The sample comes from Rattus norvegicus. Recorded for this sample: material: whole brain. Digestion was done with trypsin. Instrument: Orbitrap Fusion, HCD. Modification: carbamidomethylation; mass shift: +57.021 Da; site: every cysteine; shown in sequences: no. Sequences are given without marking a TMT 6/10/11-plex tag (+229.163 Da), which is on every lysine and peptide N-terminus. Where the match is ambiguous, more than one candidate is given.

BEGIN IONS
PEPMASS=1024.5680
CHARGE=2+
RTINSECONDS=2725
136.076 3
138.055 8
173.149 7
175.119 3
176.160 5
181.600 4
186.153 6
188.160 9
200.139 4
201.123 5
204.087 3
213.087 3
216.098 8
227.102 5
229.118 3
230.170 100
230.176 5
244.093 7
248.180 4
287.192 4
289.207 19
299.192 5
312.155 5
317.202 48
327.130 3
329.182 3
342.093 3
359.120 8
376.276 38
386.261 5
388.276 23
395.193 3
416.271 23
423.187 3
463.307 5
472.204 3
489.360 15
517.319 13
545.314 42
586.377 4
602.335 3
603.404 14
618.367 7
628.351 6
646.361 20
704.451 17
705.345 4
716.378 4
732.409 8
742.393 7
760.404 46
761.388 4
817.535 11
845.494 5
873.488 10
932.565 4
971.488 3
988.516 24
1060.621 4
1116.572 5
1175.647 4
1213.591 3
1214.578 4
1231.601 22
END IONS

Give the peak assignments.
376.28 = y1 +K, 489.36 = y2 +L, 603.40 = y3 +N, 704.45 = y4 +T, 817.54 = y5 +I, 932.57 = y6 +D, 1060.62 = y7 +Q, 1175.65 = y8 +D, 317.20 = b1 +S, 416.27 = b2 +V, 545.31 = b3 +E, 646.36 = b4 +T, 760.40 = b5 +N, 873.49 = b6 +I, 988.52 = b7 +D, 1116.57 = b8 +Q, 1231.60 = b9 +D, 586.38 = y3-17, 628.35 = b4-18, 742.39 = b5-18, 971.49 = b7-17, 1213.59 = b9-18, 1214.58 = b9-17, 289.21 = a1, 388.28 = a2, 517.32 = a3, 618.37 = a4, 732.41 = a5, 845.49 = a6, 201.12 = VE-28 internal, 216.10 = TN internal, 229.12 = VE internal, 244.09 = DQ internal, 329.18 = TNI internal, 359.12 = DQD internal, 472.20 = IDQD internal, 230.17 = tag ion

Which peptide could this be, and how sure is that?
SVETNIDQDITNLK
Confidence: 0.99